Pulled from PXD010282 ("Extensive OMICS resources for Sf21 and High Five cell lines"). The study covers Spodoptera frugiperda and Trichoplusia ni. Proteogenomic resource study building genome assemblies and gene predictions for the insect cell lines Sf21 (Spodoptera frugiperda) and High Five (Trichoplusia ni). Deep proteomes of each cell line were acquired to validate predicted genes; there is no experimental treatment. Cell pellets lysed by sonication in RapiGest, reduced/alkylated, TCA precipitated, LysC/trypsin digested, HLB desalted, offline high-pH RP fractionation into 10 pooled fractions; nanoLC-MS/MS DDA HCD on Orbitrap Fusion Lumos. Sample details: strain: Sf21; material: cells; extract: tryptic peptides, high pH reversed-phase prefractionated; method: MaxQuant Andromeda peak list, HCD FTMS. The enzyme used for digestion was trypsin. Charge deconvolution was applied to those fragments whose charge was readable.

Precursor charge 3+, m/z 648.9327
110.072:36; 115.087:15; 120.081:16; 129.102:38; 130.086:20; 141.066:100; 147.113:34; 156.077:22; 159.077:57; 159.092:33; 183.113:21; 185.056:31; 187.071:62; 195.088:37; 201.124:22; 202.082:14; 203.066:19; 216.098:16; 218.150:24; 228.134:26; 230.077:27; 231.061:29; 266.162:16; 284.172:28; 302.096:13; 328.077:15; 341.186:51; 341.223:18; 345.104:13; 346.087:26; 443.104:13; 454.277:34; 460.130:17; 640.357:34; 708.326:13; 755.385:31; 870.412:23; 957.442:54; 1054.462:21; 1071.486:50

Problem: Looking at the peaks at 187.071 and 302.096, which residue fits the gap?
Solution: Gap of 115.025 observed, consistent with residue mass 115.027 for aspartate (D).

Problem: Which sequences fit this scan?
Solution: ADDNDDDLNSDDWLGHK
Match confidence: very strong

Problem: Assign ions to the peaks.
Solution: 187.071 b2 | 159.077 a2 | 957.442 y8 | 1071.486 y9 | 129.102 y1-H2O | 195.088 internal GH | 110.072 immonium H | 640.357 y5 | 147.113 y1 | 454.277 y4 | 159.092 immonium W | 755.385 y6 | 185.056 internal SD-H2O | 231.061 internal DD | 284.172 y2 | 230.077 internal DN | 346.087 internal DDD | 228.134 internal LN | 870.412 y7 | 1054.462 y9-NH3 | 130.086 y1-NH3 | 203.066 internal SD | 460.130 internal DDND | 266.162 y2-H2O | 202.082 internal NS | 302.096 b3 | 345.104 internal DDN

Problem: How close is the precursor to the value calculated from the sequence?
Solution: The mass error is -0.3 ppm, as the calculated m/z is 648.9329.

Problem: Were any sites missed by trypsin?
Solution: No, none.

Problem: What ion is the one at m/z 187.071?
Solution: Identity of m/z 187.071: b2 - the first 2 residues (AD), charge 1+.